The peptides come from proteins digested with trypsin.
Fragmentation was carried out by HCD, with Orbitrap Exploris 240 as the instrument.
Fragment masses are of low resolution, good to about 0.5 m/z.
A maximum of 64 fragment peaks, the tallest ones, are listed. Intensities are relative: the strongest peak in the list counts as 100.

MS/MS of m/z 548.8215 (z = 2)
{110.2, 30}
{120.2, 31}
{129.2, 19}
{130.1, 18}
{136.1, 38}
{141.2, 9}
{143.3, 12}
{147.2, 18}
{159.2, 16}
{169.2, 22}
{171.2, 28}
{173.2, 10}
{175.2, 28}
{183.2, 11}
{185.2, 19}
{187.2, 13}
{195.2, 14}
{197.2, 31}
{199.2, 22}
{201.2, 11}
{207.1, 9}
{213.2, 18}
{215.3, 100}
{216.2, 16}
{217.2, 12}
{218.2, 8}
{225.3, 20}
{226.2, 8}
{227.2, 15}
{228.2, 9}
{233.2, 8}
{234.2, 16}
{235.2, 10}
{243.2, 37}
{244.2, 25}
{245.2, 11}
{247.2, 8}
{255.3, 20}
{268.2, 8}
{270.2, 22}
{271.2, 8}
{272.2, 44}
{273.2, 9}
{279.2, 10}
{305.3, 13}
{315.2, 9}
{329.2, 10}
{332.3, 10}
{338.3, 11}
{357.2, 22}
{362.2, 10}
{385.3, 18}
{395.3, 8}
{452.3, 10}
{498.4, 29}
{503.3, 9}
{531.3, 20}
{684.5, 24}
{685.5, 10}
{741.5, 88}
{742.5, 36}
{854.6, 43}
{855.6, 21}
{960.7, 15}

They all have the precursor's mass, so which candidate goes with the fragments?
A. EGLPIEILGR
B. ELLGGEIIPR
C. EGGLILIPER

ELLGGEIIPR, choice B.

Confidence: 99%
Identified fragments: 215.3: a2 | 741.5: y7 | 272.2: y2 | 854.6: y8 | 243.2: b2 | 742.5: y7 iso1 | 498.4: y4 | 175.2: y1 | 684.5: y6 | 855.6: y8 iso1 | 225.3: b2-H2O | 385.3: y3 or a4 | 338.3: b3-H2O | 685.5: y6 iso1 | 452.3: b5-H2O | 395.3: b4-H2O